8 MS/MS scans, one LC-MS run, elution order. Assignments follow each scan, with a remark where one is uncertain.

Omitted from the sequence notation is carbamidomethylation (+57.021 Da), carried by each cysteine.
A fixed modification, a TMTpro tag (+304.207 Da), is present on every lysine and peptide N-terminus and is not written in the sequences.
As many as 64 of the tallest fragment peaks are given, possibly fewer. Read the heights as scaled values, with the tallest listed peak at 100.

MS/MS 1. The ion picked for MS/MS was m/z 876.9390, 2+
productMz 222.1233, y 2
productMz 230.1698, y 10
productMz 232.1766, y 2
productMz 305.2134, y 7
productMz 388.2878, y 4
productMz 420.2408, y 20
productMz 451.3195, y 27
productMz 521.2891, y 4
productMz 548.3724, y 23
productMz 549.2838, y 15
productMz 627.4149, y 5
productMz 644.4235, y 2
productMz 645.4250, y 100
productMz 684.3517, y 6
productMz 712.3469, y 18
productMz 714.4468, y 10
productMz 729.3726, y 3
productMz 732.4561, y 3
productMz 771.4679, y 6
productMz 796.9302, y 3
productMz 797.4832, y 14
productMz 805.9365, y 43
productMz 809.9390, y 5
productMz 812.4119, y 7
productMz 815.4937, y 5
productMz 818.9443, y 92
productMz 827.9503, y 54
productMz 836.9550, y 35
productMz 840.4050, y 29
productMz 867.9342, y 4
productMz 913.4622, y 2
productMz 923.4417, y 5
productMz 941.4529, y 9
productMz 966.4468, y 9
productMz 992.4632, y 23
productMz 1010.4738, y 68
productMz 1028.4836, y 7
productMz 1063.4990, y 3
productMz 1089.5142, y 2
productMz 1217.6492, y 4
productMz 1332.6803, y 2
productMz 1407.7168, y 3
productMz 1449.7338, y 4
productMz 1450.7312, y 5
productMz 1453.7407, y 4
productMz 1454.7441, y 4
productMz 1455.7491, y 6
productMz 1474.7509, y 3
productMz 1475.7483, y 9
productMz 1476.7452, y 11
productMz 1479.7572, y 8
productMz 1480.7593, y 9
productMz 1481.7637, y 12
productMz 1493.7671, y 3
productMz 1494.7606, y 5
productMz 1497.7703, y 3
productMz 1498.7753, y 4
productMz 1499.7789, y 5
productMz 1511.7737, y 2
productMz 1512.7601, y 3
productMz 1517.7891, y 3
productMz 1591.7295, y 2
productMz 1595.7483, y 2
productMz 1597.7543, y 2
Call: DEYQTS(ph)PPK, probability 0.98
Precursor error: +0.4 ppm | Matched intensity: 52% | Order taken from the database: none
Fragment matches: 451.3195 = y1 +K, 548.3724 = y2 +P, 645.4250 = y3 +P, 913.4622 = y5 +TS(ph), 420.2408 = b1 +D, 549.2838 = b2 +E, 712.3469 = b3 +Y, 840.4050 = b4 +Q, 941.4529 = b5 +T, 627.4149 = y3-H2O, 714.4468 = y4-H3PO4, 815.4937 = y5-H3PO4, 923.4417 = b5-H2O, 1010.4738 = b6-H3PO4, 521.2891 = a2, 684.3517 = a3, 812.4119 = a4, 827.9503 = precursor-H3PO4++, 867.9342 = precursor-H2O++, 305.2134 = tag ion

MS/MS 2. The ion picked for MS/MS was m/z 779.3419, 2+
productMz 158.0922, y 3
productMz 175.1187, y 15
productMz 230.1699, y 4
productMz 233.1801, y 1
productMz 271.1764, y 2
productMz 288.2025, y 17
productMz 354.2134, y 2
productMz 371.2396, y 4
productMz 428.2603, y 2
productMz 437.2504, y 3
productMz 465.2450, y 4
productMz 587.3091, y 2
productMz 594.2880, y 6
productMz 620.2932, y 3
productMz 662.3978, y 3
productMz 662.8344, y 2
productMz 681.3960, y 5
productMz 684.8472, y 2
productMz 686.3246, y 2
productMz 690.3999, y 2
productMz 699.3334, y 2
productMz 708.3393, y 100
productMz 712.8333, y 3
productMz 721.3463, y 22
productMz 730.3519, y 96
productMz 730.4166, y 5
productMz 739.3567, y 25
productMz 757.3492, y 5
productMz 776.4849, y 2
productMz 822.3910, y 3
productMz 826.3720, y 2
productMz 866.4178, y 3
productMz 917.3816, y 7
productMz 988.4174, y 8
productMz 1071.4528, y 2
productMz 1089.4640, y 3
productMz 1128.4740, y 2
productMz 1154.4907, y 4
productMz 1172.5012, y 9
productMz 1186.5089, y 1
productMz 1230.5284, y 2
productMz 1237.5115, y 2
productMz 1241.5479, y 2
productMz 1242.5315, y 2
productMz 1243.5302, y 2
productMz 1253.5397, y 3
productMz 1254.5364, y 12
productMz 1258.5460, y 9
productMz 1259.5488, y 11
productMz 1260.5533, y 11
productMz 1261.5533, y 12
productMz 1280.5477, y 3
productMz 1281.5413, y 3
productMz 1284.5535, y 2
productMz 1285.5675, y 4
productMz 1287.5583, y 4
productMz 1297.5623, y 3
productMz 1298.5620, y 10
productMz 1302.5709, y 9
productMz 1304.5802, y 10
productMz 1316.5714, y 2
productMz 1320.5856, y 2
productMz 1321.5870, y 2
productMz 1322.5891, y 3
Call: CEYCATT(ph)LR, probability 0.98
Precursor error: +0.2 ppm | Matched intensity: 36% | Order taken from the database: none
Fragment matches: 175.1187 = y1 +R, 288.2025 = y2 +L, 465.2450 = b1 +C, 594.2880 = b2 +E, 757.3492 = b3 +Y, 917.3816 = b4 +C, 988.4174 = b5 +A, 1089.4640 = b6 +T, 158.0922 = y1-NH3, 271.1764 = y2-NH3, 371.2396 = y3-H3PO4, 866.4178 = y7-H3PO4, 1071.4528 = b6-H2O, 1172.5012 = b7-H3PO4, 437.2504 = a1, 730.3519 = precursor-H3PO4++

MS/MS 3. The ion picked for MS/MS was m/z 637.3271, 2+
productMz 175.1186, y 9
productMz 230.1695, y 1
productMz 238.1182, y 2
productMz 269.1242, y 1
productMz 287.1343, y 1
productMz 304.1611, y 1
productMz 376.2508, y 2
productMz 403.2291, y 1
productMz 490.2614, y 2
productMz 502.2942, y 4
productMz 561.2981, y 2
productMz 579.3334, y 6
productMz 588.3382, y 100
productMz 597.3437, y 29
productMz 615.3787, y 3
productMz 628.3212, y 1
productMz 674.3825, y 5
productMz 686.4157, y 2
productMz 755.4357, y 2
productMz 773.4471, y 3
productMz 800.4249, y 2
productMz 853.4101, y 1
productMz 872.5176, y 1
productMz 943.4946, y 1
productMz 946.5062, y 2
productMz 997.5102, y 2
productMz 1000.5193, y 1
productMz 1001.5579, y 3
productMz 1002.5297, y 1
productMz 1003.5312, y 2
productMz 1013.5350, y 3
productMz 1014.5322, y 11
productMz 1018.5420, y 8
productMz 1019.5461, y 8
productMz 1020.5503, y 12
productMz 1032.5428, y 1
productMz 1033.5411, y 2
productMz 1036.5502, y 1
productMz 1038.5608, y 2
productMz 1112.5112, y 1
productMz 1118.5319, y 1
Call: AGS(ph)LASVER, probability 0.99
Precursor error: -0.3 ppm | Matched intensity: 59% | Order taken from the database: G2-S3
Fragment matches: 175.1186 = y1 +R, 304.1611 = y2 +E, 403.2291 = y3 +V, 490.2614 = y4 +S, 561.2981 = y5 +A, 674.3825 = y6 +L, 376.2508 = b1 +A, 287.1343 = y2-NH3, 800.4249 = y8-H3PO4, 502.2942 = b3-H3PO4, 615.3787 = b4-H3PO4, 686.4157 = b5-H3PO4, 773.4471 = b6-H3PO4, 853.4101 = b6-H2O, 872.5176 = b7-H3PO4, 1001.5579 = b8-H3PO4, 588.3382 = precursor-H3PO4++, 628.3212 = precursor-H2O++

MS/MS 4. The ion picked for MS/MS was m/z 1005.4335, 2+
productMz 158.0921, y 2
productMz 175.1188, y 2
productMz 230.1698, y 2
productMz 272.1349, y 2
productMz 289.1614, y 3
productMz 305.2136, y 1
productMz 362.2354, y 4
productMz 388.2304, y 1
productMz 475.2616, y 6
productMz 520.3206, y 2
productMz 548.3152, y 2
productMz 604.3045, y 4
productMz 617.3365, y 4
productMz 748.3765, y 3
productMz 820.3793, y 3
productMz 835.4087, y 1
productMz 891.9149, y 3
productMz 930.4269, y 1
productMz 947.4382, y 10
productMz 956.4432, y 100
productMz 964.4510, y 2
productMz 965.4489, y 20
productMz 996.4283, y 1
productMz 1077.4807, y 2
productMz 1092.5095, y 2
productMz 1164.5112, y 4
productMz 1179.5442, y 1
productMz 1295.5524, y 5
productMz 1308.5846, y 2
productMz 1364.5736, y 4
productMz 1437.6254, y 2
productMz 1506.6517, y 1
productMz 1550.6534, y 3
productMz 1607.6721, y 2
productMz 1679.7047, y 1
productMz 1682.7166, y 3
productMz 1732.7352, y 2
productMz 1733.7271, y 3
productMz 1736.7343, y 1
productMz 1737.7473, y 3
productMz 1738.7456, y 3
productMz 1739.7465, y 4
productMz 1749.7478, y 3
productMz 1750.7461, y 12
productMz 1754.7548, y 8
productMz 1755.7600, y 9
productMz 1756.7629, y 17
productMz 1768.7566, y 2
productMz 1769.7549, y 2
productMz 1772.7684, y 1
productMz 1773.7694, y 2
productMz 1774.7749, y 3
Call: GWS(ph)MSEQSEESVGGR, probability 0.99
Precursor error: +0.1 ppm | Matched intensity: 59% | Order taken from the database: E6-Q7, S8-E9
Fragment matches: 175.1188 = y1 +R, 289.1614 = y3 +GG, 388.2304 = y4 +V, 475.2616 = y5 +S, 604.3045 = y6 +E, 820.3793 = y8 +SE, 1077.4807 = y10 +EQ, 1164.5112 = y11 +S, 1295.5524 = y12 +M, 362.2354 = b1 +G, 548.3152 = b2 +W, 158.0921 = y1-NH3, 272.1349 = y3-NH3, 930.4269 = y9-H2O, 1364.5736 = y13-H3PO4, 1550.6534 = y14-H3PO4, 617.3365 = b3-H3PO4, 748.3765 = b4-H3PO4, 835.4087 = b5-H3PO4, 964.4510 = b6-H3PO4, 1092.5095 = b7-H3PO4, 1179.5442 = b8-H3PO4, 1308.5846 = b9-H3PO4, 1437.6254 = b10-H3PO4, 520.3206 = a2, 956.4432 = precursor-H3PO4++, 996.4283 = precursor-H2O++, 305.2136 = tag ion

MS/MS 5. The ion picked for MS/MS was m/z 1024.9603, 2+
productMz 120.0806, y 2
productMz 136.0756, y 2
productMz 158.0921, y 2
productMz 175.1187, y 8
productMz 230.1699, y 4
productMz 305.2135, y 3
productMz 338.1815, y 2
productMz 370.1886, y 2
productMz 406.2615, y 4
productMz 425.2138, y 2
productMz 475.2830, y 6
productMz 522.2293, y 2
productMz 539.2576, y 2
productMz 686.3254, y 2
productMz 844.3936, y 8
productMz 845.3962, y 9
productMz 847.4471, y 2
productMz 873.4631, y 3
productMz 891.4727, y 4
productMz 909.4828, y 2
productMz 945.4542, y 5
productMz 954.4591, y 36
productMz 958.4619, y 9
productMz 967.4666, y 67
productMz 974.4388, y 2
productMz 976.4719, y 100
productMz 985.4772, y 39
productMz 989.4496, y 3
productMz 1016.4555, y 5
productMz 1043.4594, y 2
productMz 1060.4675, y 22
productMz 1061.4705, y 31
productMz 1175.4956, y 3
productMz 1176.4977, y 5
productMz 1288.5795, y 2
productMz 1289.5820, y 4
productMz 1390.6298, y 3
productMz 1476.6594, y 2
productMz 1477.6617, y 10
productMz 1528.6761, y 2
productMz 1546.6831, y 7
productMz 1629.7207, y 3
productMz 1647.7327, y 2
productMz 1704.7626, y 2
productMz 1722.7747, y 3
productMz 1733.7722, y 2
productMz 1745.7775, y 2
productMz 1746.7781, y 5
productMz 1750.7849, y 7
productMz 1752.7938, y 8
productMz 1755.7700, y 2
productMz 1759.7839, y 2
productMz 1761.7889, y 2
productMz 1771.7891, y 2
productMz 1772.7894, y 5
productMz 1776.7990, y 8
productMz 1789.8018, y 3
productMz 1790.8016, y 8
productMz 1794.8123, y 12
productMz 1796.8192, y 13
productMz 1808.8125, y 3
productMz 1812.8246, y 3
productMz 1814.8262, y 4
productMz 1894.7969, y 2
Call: TS(ph)STLDSEGTFNSYR, probability 0.95
Precursor error: +0.0 ppm | Matched intensity: 15% | Order taken from the database: S3-T4, S7-E8, G9-T10
Fragment matches: 175.1187 = y1 +R, 338.1815 = y2 +Y, 425.2138 = y3 +S, 539.2576 = y4 +N, 686.3254 = y5 +F, 844.3936 = y7 +GT, 1060.4675 = y9 +SE, 1175.4956 = y10 +D, 1288.5795 = y11 +L, 1476.6594 = y13 +ST, 406.2615 = b1 +T, 989.4496 = b6, 158.0921 = y1-NH3, 522.2293 = y4-NH3, 475.2830 = b2-H3PO4, 891.4727 = b6-H3PO4, 120.0806 = Imm-F, 136.0756 = Imm-Y, 305.2135 = tag ion

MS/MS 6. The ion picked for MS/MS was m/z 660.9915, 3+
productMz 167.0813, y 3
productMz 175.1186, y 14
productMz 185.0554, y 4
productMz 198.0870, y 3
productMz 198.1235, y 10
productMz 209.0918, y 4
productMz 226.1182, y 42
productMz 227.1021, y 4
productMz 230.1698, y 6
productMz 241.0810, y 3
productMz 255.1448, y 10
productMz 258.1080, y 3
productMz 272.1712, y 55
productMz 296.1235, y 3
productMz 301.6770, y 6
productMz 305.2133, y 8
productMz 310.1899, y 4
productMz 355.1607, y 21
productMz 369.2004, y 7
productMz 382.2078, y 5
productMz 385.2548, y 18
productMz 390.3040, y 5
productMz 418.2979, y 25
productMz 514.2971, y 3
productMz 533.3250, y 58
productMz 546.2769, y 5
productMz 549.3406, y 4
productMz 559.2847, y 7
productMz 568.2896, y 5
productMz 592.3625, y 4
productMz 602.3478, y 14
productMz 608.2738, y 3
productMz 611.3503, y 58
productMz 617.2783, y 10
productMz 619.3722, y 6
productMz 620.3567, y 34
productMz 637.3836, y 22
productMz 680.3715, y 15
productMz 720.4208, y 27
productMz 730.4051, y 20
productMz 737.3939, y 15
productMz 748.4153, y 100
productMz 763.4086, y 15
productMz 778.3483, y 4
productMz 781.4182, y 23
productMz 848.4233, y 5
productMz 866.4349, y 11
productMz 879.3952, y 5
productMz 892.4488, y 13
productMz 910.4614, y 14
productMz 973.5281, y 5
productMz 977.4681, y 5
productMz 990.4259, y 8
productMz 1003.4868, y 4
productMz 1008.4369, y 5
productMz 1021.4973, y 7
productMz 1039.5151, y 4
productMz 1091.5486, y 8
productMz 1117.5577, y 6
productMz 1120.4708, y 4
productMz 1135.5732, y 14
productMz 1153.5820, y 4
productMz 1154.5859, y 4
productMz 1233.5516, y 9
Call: LDSQPQETS(ph)PELPR, probability 0.99
Precursor error: +0.0 ppm | Matched intensity: 77% | Order taken from the database: P5-Q6
Fragment matches: 175.1186 = y1 +R, 272.1712 = y2 +P, 385.2548 = y3 +L, 514.2971 = y4 +E, 611.3503 = y5 +P, 778.3483 = y6 +S(ph), 879.3952 = y7 +T, 1008.4369 = y8 +E, 1233.5516 = y10 +PQ, 617.2783 = y10++, 418.2979 = b1 +L, 533.3250 = b2 +D, 620.3567 = b3 +S, 748.4153 = b4 +Q, 973.5281 = b6 +PQ, 255.1448 = y2-NH3, 680.3715 = y6-H3PO4, 781.4182 = y7-H3PO4, 910.4614 = y8-H3PO4, 990.4259 = y8-H2O, 1135.5732 = y10-H3PO4, 568.2896 = y10-H3PO4++, 608.2738 = y10-H2O++, 602.3478 = b3-H2O, 730.4051 = b4-H2O, 390.3040 = a1, 592.3625 = a3, 720.4208 = a4, 198.1235 = internal QP-CO, 209.0918 = internal PE-H2O, 226.1182 = internal QP, 227.1021 = internal PE, 258.1080 = internal QE, 355.1607 = internal PQE, 305.2133 = tag ion

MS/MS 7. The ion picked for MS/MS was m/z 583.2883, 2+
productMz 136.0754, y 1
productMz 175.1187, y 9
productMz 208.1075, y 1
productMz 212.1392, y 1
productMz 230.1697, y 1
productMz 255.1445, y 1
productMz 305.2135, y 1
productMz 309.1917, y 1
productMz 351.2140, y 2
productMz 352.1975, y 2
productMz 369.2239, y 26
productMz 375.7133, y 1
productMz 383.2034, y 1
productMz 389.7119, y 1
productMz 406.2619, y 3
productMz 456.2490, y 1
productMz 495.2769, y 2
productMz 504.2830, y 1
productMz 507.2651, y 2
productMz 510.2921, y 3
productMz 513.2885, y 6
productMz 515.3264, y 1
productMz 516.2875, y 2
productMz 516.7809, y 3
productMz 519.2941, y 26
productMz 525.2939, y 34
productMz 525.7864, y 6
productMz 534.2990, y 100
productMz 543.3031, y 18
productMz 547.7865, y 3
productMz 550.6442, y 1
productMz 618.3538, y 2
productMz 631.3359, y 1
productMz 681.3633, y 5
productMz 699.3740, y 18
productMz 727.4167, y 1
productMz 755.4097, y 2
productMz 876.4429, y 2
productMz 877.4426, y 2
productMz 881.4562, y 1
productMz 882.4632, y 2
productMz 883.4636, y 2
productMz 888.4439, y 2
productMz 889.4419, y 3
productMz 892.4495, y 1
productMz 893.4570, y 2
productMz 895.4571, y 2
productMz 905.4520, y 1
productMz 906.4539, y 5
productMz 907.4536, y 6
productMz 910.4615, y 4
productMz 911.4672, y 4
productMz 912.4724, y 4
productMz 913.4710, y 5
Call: THSS(ph)PPR, probability 0.60 / THS(ph)SPPR, probability 0.25
The doubt is over which residue is modified.
Fragment matches for the first candidate: 175.1187 = y1 +R, 369.2239 = y3 +PP, 406.2619 = b1 +T, 255.1445 = y2-NH3, 351.2140 = y3-H2O, 352.1975 = y3-NH3, 699.3740 = b4-H3PO4, 515.3264 = a2, 534.2990 = precursor-H3PO4++, 305.2135 = tag ion

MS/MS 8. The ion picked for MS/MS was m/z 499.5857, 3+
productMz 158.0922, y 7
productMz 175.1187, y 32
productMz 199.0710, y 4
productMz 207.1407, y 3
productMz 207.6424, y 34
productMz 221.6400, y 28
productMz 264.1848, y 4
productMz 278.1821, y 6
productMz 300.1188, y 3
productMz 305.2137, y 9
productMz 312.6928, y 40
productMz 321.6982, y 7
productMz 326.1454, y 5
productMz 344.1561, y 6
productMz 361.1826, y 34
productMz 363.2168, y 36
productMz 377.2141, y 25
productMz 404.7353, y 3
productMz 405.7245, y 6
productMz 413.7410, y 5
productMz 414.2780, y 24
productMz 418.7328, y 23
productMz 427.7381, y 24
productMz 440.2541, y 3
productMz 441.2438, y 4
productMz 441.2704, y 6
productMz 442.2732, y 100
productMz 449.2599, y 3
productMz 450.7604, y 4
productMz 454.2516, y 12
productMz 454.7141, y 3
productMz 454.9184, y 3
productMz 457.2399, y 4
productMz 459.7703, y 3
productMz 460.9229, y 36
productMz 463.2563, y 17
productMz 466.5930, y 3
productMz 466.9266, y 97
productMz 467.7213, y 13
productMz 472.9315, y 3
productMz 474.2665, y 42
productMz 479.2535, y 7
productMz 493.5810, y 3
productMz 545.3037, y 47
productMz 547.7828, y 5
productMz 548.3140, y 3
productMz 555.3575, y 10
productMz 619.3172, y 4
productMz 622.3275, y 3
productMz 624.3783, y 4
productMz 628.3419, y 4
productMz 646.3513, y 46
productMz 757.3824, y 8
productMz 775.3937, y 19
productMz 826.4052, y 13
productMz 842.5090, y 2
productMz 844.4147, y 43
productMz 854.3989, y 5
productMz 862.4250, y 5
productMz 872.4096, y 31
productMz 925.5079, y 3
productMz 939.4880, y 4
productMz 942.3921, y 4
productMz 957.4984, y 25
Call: HLS(ph)ETALGER, probability 0.99
Precursor error: -0.3 ppm | Matched intensity: 72% | Order taken from the database: G8-E9
Fragment matches: 175.1187 = y1 +R, 361.1826 = y3 +GE, 474.2665 = y4 +L, 545.3037 = y5 +A, 646.3513 = y6 +T, 775.3937 = y7 +E, 942.3921 = y8 +S(ph), 442.2732 = b1 +H, 221.6400 = b1++, 555.3575 = b2 +L, 278.1821 = b2++, 158.0922 = y1-NH3, 344.1561 = y3-NH3, 457.2399 = y4-NH3, 628.3419 = y6-H2O, 757.3824 = y7-H2O, 844.4147 = y8-H3PO4, 957.4984 = y9-H3PO4, 479.2535 = y9-H3PO4++, 624.3783 = b3-H3PO4, 312.6928 = b3-H3PO4++, 377.2141 = b4-H3PO4++, 427.7381 = b5-H3PO4++, 467.7213 = b5-H2O++, 925.5079 = b6-H3PO4, 463.2563 = b6-H3PO4++, 548.3140 = b8-H3PO4++, 414.2780 = a1, 466.9266 = precursor-H3PO4+++, 493.5810 = precursor-H2O+++, 305.2137 = tag ion

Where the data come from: The sample is from Homo sapiens. SDS lysis, reduction/alkylation, methanol/chloroform precipitation, Lys-C/trypsin digestion, Fe-NTA phosphopeptide enrichment, TMTpro 18plex labelling, high-pH reversed-phase fractionation into 24 fractions, LC-MS/MS on Orbitrap Ascend. Experimental condition: run type: fraction series; extract: Fe-NTA phosphopeptide enrichment; fraction: 9. Protease: trypsin. Spectra were recorded on Orbitrap Ascend using HCD fragmentation.